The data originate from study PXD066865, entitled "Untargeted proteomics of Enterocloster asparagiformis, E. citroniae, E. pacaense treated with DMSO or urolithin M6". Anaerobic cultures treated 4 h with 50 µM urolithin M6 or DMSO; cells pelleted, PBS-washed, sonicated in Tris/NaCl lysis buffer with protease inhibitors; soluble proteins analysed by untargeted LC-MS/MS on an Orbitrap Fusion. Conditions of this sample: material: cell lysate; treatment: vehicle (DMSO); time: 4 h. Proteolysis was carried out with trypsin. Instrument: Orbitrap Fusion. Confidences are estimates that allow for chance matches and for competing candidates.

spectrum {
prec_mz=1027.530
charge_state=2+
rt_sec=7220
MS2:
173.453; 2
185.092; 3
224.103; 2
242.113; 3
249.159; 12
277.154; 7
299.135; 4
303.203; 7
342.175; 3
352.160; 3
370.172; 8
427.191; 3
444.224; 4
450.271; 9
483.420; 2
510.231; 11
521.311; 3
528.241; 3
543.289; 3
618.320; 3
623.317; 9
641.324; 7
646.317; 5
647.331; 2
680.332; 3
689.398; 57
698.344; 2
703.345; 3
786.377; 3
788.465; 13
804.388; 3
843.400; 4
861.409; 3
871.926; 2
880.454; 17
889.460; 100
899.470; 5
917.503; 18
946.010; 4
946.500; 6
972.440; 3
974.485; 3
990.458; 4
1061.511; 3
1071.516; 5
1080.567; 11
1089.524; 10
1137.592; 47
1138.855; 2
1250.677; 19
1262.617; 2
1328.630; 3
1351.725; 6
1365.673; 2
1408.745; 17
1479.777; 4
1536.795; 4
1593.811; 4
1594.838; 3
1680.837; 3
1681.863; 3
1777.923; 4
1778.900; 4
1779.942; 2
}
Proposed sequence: YLPSGGAGTLGYEVPAAFGVK - 99%
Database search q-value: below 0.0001; Measured neutral mass: 2053.045 Da
Annotated peaks: 889.460 = y(19) 2+, 689.398 = y(7), 1137.592 = y(11), 1250.677 = y(12), 917.503 = y(9), 880.454 = y(19)-H2O 2+, 1408.745 = y(14), 788.465 = y(8), 249.159 = a(2), 1080.567 = y(10), 450.271 = y(4), 370.172 = PSGGA internal, 303.203 = y(3), 277.154 = b(2), 1351.725 = y(13), 946.500 = a(11), 899.470 = b(10)-H2O, 646.317 = b(7), 299.135 = PSGG internal, 1593.811 = y(17), 1777.923 = y(19), 444.224 = PAAFG internal, 1479.777 = y(15), 946.010 = y(20) 2+, 1536.795 = y(16), 185.092 = PS internal, 543.289 = PAAFGV internal, 786.377 = b(9)-H2O, 804.388 = b(9), 521.311 = y(5), 1680.837 = y(18), 974.485 = b(11), 427.191 = PSGGAG internal, 703.345 = b(8), 242.113 = PSG internal, 618.320 = a(7), 1365.673 = b(14), 224.103 = PSG-H2O internal